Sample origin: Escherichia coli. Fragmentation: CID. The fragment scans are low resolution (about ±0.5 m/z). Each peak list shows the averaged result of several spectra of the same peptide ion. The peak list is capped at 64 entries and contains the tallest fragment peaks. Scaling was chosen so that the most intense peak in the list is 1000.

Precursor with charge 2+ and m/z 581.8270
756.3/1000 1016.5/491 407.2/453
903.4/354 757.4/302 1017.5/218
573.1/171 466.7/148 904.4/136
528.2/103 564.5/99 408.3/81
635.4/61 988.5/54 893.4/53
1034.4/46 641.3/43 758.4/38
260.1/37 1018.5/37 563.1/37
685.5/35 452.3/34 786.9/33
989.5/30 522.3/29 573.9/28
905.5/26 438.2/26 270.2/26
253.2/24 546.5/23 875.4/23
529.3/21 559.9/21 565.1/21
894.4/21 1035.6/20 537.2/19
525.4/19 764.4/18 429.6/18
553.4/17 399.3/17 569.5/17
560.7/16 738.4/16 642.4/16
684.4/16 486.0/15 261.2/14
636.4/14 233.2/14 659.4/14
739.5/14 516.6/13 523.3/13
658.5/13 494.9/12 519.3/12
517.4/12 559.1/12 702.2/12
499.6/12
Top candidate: LREELDFLK
Estimated confidence: 99%
Modified residues: none
Elemental formula: C53H87N13O16
Theoretical neutral mass: 1161.6394 Da
Share of listed intensity explained: 78%
Protein match: Transcription elongation factor GreA (greA, P0A6W5)
Protein's organism: Escherichia coli
Residues whose order the peaks leave open: L1-R2
Annotated peaks: 253.2 -> b2-NH3, 260.1 -> y2, 270.2 -> b2, 407.2 -> y3, 408.3 -> y3+i, 438.2 -> y7-H2O²⁺, 522.3 -> y4, 523.3 -> y4+i, 528.2 -> b4, 529.3 -> b4+i, 573.1 -> p-H2O²⁺, 635.4 -> y5, 636.4 -> y5+i, 641.3 -> b5, 642.4 -> b5+i, 756.3 -> b6, 757.4 -> b6+i, 893.4 -> y7, 894.4 -> y7+i, 903.4 -> b7, 904.4 -> b7+i, 988.5 -> a8, 1016.5 -> b8, 1017.5 -> b8+i